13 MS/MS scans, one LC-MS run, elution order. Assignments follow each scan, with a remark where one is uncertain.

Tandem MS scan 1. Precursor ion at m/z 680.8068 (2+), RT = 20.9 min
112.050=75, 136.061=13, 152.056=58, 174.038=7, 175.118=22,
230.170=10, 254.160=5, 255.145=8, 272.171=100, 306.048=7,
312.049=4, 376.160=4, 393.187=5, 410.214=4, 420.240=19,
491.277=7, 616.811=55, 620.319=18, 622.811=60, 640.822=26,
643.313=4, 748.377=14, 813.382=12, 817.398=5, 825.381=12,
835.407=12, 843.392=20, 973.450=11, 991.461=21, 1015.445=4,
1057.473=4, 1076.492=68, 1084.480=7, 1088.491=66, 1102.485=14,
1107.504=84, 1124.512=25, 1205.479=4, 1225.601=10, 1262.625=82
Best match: [TMTpro]-DAEQSSS[Phospho]PR
How sure: 95%
Peak annotations: [(175.118, "y1"), (254.160, "y2-H2O"), (255.145, "y2-NH3"), (272.171, "y2"), (420.240, "b1"), (491.277, "b2"), (620.319, "b3"), (643.313, "y6-H3PO4"), (748.377, "b4"), (817.398, "b5-H2O"), (835.407, "b5"), (843.392, "y8-H3PO4"), (991.461, "b7-H3PO4")]

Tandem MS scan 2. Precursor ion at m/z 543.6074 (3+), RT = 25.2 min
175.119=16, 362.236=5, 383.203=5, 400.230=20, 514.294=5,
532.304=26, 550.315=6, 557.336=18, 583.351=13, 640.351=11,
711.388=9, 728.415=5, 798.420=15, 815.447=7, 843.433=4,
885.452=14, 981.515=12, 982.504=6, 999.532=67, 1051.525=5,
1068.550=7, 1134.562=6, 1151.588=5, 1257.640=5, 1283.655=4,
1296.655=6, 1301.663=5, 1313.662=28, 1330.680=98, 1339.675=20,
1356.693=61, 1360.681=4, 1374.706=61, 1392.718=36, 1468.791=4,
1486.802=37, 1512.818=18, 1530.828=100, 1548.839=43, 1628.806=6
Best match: [TMTpro]-GTS[Phospho]PSSATRPQR
How sure: 95%
Other possibilities: [TMTpro]-GT[Phospho]SPSSATRPQR - 5%
The peaks do not settle the modification site.
Peak annotations for the leading candidate: [(175.119, "y1"), (362.236, "b1"), (383.203, "y3-NH3"), (400.230, "y3"), (532.304, "b3-H3PO4"), (640.351, "y5-NH3"), (711.388, "y6-NH3"), (728.415, "y6"), (798.420, "y7-NH3"), (815.447, "y7"), (885.452, "y8-NH3"), (981.515, "y9-H2O"), (982.504, "y9-NH3"), (999.532, "y9"), (1068.550, "y10-H3PO4"), (1628.806, "parent")]

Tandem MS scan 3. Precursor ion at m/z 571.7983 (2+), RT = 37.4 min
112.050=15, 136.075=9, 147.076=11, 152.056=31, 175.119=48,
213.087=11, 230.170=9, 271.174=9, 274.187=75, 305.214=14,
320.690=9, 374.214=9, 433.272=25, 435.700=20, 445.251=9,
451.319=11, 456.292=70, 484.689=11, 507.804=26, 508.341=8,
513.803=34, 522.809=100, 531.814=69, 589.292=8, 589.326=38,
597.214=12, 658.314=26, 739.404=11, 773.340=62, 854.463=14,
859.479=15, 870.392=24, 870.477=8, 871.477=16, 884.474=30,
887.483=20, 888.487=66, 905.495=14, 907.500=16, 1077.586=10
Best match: [TMTpro]-QSS[Phospho]PALR
How sure: 85%
Other possibilities: [TMTpro]-QS[Phospho]SPALR - 10%
The peaks do not settle the modification site.
Peak annotations for the leading candidate: [(175.119, "y1"), (271.174, "y2-NH3"), (305.214, "cleaved tag"), (433.272, "b1"), (456.292, "y4"), (522.809, "parent-H3PO4(2+)"), (589.326, "b3-H3PO4")]

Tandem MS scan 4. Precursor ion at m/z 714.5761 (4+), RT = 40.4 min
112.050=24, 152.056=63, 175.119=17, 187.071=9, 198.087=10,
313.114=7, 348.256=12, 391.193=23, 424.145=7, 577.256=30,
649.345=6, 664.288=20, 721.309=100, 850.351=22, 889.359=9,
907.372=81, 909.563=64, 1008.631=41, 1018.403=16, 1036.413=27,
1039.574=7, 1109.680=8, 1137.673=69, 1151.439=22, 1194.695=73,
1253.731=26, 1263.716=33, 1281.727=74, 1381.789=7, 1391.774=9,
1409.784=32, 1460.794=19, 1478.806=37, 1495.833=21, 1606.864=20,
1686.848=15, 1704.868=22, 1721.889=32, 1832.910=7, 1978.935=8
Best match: [TMTpro]-K[TMTpro]GDVEGSQS[Phospho]QDEGEGSGESER
How sure: 98%
Peak annotations: [(175.119, "y1"), (187.071, "int EG"), (391.193, "y3"), (577.256, "y5"), (664.288, "y6"), (721.309, "y7"), (850.351, "y8"), (889.359, "y9-H2O"), (907.372, "y9"), (909.563, "b3"), (1008.631, "b4"), (1018.403, "y10-H2O"), (1036.413, "y10"), (1109.680, "a5"), (1137.673, "b5"), (1151.439, "y11"), (1194.695, "b6"), (1253.731, "a7"), (1263.716, "b7-H2O"), (1281.727, "b7"), (1381.789, "a8"), (1391.774, "b8-H2O"), (1409.784, "b8"), (1478.806, "b9-H3PO4"), (1606.864, "b10-H3PO4"), (1721.889, "b11-H3PO4")]

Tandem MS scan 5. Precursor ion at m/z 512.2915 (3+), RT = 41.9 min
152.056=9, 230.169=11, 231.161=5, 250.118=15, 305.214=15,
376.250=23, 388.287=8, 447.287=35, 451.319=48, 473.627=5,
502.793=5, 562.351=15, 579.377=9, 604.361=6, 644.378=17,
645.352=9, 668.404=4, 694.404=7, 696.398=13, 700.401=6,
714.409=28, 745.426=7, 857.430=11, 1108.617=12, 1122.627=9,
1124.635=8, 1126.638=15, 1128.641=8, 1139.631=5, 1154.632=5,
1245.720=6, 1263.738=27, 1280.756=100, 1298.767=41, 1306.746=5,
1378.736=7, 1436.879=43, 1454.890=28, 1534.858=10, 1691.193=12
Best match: [TMTpro]-RNST[Phospho]QLK[TMTpro]
How sure: 50%
Other possibilities: [TMTpro]-RNS[Phospho]TQLK[TMTpro] - 30%; [TMTpro]-RNST[Phospho]LQK[TMTpro] - 10%
Peak annotations for the leading candidate: [(231.161, "b1(2+)"), (305.214, "cleaved tag"), (451.319, "y1"), (644.378, "b3-H2O"), (645.352, "b3-NH3"), (745.426, "b4-H3PO4"), (1534.858, "parent")]

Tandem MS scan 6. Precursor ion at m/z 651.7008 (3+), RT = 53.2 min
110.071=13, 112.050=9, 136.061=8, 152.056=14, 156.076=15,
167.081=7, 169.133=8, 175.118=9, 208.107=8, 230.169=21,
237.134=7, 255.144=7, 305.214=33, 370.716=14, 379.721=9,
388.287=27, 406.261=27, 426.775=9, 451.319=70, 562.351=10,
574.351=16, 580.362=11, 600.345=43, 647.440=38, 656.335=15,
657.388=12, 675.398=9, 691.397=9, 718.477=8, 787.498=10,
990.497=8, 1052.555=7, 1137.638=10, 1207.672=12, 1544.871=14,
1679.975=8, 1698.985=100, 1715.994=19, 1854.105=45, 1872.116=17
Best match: [TMTpro]-K[TMTpro]DSES[Phospho]APVK[TMTpro]
How sure: 85%
Other possibilities: [TMTpro]-K[TMTpro]DS[Phospho]ESAPVK[TMTpro] - 15%
The peaks do not settle the modification site.
Peak annotations for the leading candidate: [(305.214, "cleaved tag"), (426.775, "b2(2+)"), (451.319, "y1"), (647.440, "y3"), (718.477, "y4"), (787.498, "y5-H3PO4"), (1137.638, "b5-H3PO4")]

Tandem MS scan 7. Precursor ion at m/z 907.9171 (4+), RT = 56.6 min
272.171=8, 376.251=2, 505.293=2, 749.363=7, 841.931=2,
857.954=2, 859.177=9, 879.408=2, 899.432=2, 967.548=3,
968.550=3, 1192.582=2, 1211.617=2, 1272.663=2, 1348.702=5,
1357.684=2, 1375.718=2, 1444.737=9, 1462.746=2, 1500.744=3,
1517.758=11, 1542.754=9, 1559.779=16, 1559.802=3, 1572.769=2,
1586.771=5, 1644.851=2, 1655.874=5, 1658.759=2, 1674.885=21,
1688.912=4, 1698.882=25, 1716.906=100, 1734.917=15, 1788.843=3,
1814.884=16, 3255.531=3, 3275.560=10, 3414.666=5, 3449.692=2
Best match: [TMTpro]-RGPNYTSGYGTNSELS[Phospho]NPSETES[Phospho]ERK[TMTpro]
How sure: 20%
Other possibilities: [TMTpro]-RGPNYTSGYGTNSELS[Phospho]NPS[Phospho]ETESERK[TMTpro] - 20%; [TMTpro]-RGPNYTSGYGTNSELS[Phospho]NPSET[Phospho]ESERK[TMTpro] - 10%
The peaks do not settle the modification site.
Peak annotations for the leading candidate: [(1348.702, "y9-H3PO4"), (1357.684, "b10"), (1462.746, "y10-H3PO4"), (1572.769, "b12"), (1788.843, "b14")]

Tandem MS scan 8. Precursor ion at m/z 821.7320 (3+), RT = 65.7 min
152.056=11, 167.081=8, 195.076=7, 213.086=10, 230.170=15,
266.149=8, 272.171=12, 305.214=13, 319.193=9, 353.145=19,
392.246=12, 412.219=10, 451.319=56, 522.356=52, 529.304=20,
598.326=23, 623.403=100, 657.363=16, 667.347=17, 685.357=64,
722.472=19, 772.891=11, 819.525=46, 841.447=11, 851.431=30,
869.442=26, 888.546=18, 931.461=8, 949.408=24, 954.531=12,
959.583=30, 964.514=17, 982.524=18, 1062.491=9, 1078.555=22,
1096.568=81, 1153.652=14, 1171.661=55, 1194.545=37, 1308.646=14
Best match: [TMTpro]-SHSS[Phospho]PSLNPDAS[Phospho]PVTAK[TMTpro]
How sure: 50%
Other possibilities: [TMTpro]-SHS[Phospho]SPSLNPDAS[Phospho]PVTAK[TMTpro] - 45%
The peaks do not settle the modification site.
Peak annotations for the leading candidate: [(213.086, "int PD"), (305.214, "cleaved tag"), (392.246, "b1"), (412.219, "int PSLN"), (451.319, "y1"), (522.356, "y2"), (529.304, "b2"), (598.326, "b3-H2O"), (623.403, "y3"), (685.357, "b4-H3PO4"), (722.472, "y4"), (819.525, "y5"), (869.442, "b6-H3PO4"), (888.546, "y6-H3PO4"), (949.408, "b6-H2O"), (959.583, "y7-H3PO4"), (982.524, "b7-H3PO4"), (1062.491, "b7-H2O"), (1096.568, "b8-H3PO4"), (1171.661, "y9-H3PO4"), (1194.545, "b8"), (1308.646, "b10-H3PO4")]

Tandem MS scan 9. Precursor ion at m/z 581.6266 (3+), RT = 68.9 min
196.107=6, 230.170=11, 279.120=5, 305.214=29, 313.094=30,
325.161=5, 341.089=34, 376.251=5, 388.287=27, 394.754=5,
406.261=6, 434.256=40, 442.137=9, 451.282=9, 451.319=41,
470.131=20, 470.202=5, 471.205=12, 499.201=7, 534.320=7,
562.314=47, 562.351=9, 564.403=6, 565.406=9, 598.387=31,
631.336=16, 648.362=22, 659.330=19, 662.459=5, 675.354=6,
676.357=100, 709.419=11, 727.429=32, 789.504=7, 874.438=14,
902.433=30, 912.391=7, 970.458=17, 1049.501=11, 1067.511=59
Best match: [TMTpro]-EQNPY[Phospho]EK[TMTpro]F
How sure: 99%
Peak annotations: [(305.214, "cleaved tag"), (313.094, "int PY[Phospho]-CO"), (341.089, "int PY[Phospho]"), (406.261, "a1"), (434.256, "b1"), (470.131, "int PY[Phospho]E"), (534.320, "a2"), (562.314, "b2"), (562.351, "int EK[TMTpro]"), (598.387, "y2"), (648.362, "a3"), (659.330, "b3-NH3"), (676.357, "b3"), (709.419, "y3-H2O"), (727.429, "y3"), (902.433, "int PY[Phospho]EK[TMTpro]"), (970.458, "y4"), (1049.501, "y5-H2O"), (1067.511, "y5")]

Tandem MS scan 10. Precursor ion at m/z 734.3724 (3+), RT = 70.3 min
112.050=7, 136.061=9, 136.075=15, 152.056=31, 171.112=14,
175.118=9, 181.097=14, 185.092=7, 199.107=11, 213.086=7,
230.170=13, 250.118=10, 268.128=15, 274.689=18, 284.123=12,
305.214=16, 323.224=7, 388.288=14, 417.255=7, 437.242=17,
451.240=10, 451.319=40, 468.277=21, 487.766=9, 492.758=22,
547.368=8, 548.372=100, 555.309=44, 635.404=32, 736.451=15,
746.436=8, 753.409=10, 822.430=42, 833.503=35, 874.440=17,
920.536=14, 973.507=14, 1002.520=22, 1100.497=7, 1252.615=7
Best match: [TMTpro]-YSPTS[Phospho]PTYSPTSPK[TMTpro]
How sure: 98%
Peak annotations: [(136.075, "Y immonium"), (171.112, "int PT-CO"), (181.097, "int PT-H2O"), (185.092, "int SP"), (199.107, "int PT"), (274.689, "y2(2+)"), (305.214, "cleaved tag"), (417.255, "y5(2+)"), (451.319, "y1"), (468.277, "b1"), (548.372, "y2"), (555.309, "b2"), (635.404, "y3"), (736.451, "y4"), (753.409, "b4"), (822.430, "b5-H3PO4"), (833.503, "y5"), (920.536, "y6"), (1100.497, "b7-H2O")]

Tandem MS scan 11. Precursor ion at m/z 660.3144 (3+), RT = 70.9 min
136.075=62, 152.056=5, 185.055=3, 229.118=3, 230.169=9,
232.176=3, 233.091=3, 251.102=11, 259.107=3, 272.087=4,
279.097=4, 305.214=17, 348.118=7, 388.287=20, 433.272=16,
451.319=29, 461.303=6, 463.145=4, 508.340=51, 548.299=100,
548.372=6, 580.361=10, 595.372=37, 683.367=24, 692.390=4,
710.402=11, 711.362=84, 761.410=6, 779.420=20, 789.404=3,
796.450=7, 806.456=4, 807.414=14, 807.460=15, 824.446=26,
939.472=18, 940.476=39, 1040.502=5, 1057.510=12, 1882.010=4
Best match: [TMTpro]-QDYIDYS[Phospho]DSGK[TMTpro]
How sure: 98%
Peak annotations: [(136.075, "Y immonium"), (229.118, "int ID"), (251.102, "int DY-CO"), (279.097, "int DY"), (305.214, "cleaved tag"), (433.272, "b1"), (451.319, "y1"), (508.340, "y2"), (548.299, "b2"), (595.372, "y3"), (683.367, "a3"), (692.390, "y4-H2O"), (710.402, "y4"), (711.362, "b3"), (779.420, "y5-H3PO4"), (796.450, "a4"), (807.414, "b4-NH3"), (824.446, "b4"), (939.472, "b5"), (1057.510, "y7-H3PO4")]

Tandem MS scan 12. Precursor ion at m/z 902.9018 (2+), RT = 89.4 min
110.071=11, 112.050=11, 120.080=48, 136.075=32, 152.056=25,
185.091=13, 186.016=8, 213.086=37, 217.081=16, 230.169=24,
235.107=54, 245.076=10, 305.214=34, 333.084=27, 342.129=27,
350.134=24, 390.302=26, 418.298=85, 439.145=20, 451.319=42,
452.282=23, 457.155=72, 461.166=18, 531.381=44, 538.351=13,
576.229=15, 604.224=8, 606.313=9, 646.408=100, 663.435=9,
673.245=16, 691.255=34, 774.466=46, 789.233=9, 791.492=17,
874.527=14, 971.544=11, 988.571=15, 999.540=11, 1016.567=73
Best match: [TMTpro]-LLDQQNPDEDFS[Phospho]
How sure: 99%
Peak annotations: [(120.080, "F immonium"), (185.091, "int PD-CO"), (186.016, "y1"), (213.086, "int PD"), (217.081, "int DE-CO"), (235.107, "y2-H3PO4"), (245.076, "int DE"), (305.214, "cleaved tag"), (333.084, "y2"), (342.129, "int PDE"), (350.134, "y3-H3PO4"), (390.302, "a1"), (418.298, "b1"), (457.155, "int PDED"), (531.381, "b2"), (604.224, "int PDEDF"), (646.408, "b3"), (691.255, "y6-H3PO4"), (774.466, "b4"), (789.233, "y6"), (988.571, "a6"), (999.540, "b6-NH3"), (1016.567, "b6")]

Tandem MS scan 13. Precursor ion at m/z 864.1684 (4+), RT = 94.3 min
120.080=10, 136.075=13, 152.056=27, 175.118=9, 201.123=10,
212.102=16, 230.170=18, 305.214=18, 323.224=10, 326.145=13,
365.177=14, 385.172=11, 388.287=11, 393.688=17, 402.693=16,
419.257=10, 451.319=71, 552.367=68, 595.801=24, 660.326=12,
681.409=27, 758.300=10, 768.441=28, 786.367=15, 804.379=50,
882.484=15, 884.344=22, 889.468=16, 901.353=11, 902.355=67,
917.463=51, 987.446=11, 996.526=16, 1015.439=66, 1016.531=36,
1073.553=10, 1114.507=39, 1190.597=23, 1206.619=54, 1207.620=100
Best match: [TMTpro]-NGS[Phospho]DSGLVGSGSSISDLESLPNNNSETK[TMTpro]
How sure: 90%
Peak annotations: [(201.123, "int SI"), (212.102, "int PN"), (305.214, "cleaved tag"), (326.145, "int PNN"), (419.257, "b1"), (451.319, "y1"), (552.367, "y2"), (595.801, "y8-NH3(2+)"), (660.326, "b4-H3PO4"), (681.409, "y3"), (758.300, "b4"), (768.441, "y4"), (804.379, "b6-H3PO4"), (882.484, "y5"), (884.344, "b6-H2O"), (902.355, "b6"), (917.463, "b7-H3PO4"), (987.446, "a7"), (996.526, "y6"), (1015.439, "b7"), (1016.531, "b8-H3PO4"), (1073.553, "b9-H3PO4"), (1114.507, "b8"), (1190.597, "y8-NH3"), (1207.620, "y8")]

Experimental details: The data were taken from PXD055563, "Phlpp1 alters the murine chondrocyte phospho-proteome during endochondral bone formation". Biological source: Mus musculus. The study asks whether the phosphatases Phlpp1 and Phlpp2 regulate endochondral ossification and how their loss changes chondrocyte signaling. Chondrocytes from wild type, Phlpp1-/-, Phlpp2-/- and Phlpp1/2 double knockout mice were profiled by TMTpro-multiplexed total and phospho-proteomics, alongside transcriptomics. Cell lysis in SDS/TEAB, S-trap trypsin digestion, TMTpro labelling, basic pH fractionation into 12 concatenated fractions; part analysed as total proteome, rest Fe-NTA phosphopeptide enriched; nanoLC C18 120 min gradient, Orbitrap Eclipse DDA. Sample conditions: material: chondrocytes; extract: phosphopeptide enriched (Fe-NTA); fraction: 01. The proteins were cleaved with trypsin.